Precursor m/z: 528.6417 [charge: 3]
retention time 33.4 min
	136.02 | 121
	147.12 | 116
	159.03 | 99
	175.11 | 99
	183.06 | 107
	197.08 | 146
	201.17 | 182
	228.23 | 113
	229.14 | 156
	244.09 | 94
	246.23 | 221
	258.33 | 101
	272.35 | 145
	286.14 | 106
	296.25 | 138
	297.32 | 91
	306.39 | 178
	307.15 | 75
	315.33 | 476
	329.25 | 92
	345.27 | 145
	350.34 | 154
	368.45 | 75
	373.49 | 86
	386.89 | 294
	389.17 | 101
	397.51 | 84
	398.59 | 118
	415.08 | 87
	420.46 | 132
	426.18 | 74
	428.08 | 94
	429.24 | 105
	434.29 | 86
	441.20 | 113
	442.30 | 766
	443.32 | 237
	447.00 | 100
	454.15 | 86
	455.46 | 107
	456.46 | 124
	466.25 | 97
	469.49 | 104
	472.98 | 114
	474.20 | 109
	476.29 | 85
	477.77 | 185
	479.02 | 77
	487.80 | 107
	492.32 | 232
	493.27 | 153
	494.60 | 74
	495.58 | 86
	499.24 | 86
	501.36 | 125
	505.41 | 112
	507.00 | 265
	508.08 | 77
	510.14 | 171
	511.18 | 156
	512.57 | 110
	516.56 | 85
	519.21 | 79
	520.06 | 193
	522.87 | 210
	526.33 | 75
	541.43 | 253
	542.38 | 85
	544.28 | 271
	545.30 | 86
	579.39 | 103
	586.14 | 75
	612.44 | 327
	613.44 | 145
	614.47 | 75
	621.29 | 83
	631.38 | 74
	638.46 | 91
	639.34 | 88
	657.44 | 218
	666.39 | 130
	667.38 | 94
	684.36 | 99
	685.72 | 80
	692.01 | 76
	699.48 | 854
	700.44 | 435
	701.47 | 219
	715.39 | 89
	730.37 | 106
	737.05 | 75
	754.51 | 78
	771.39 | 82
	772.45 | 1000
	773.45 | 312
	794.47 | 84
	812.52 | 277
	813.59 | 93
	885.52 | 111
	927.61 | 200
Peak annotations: 147.12: y1 +K; 246.23: y2 +V; 345.27: y3 +V; 442.30: y4 +P; 541.43: y5 +V; 612.44: y6 +A; 699.48: y7 +S; 350.34: y7 2+; 812.52: y8 +L; 927.61: y9 +D; 329.25: b3 +ATR; 544.28: b5 +NT; 657.44: b6 +L; 772.45: b7 +D; 386.89: b7 2+; 885.52: b8 +L; 228.23: y2-H2O; 426.18: b4-NH3; 526.33: b5-H2O; 754.51: b7-H2O; 542.38: y5 13C; 545.30: b5 13C; 613.44: y6 13C; 700.44: y7 13C; 773.45: b7 13C; 813.59: y8 13C
Match: ATRNTLDLSAVPVVK (confidence 99%)
Calculated monoisotopic mass: 1582.9043 Da; Precursor mass error: -0.6 ppm; Observed mass: 1582.903 Da; Order not fixed by the main ion series: A1-R3, N4-T5

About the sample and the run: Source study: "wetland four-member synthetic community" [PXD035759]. Sample details: organism: Ruminiclostridium cellulolyticum + Desulfovibrio vulgaris + Methanospirillum hungatei + Methanosaeta concilii; strain: H10 + Hildenborough + JF-1 + GP6; material: cells (quad-culture cell pellet); medium: modified VM medium with 10 g/L cellulose. Digestion enzyme: trypsin. Instrument: LTQ Orbitrap Elite (fragmentation by HCD). Fragment tolerance: 0.5 m/z.